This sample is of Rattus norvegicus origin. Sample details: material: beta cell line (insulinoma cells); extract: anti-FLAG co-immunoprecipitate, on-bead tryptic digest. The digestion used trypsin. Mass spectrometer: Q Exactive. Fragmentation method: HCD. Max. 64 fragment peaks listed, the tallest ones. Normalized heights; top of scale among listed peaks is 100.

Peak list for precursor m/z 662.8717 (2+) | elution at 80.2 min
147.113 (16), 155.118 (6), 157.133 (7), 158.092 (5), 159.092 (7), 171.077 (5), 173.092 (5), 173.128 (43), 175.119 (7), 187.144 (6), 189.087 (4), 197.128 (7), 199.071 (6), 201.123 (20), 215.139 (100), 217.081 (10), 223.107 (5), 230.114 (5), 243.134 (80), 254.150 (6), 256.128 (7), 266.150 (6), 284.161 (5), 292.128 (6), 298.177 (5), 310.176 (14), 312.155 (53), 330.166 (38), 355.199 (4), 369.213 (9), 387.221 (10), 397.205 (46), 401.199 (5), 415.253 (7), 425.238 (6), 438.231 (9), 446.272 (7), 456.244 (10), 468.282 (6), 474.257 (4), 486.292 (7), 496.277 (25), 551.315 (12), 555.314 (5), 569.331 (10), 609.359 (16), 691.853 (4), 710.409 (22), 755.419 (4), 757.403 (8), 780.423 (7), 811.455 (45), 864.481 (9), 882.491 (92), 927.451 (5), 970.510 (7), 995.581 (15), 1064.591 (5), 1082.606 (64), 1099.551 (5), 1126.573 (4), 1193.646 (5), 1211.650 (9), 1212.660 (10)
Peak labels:
147.113: y1
310.176: y2
397.205: y3
496.277: y4
609.359: y5
710.409: y6
811.455: y7
882.491: y8
995.581: y9
1082.606: y10
1211.650: y11
243.134: b2
330.166: b3
864.481: y8-H2O
1064.591: y10-H2O
1193.646: y11-H2O
312.155: b3-H2O
425.238: b4-H2O
215.139: a2
173.092: internal-AT
173.128: internal-SI-CO
189.087: internal-ES-CO
199.071: internal-ES-H2O
201.123: internal-SI
217.081: internal-ES
387.221: internal-IATT
401.199: internal-ESIA
415.253: internal-TTLV
1212.660: y11 iso1
Best candidate: LESIATTLVSYK
Match confidence: 99%
Also possible: none in contention
Formula: C60H101N13O20 | Calculated monoisotopic mass: 1323.7286 Da | Share of listed intensity explained: 78% | Cleavages seen: 11 of 11 | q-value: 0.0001 | Protein match: Ankyrin repeat and FYVE domain containing 1 (Ankfy1, A0A8I5Y6Q8)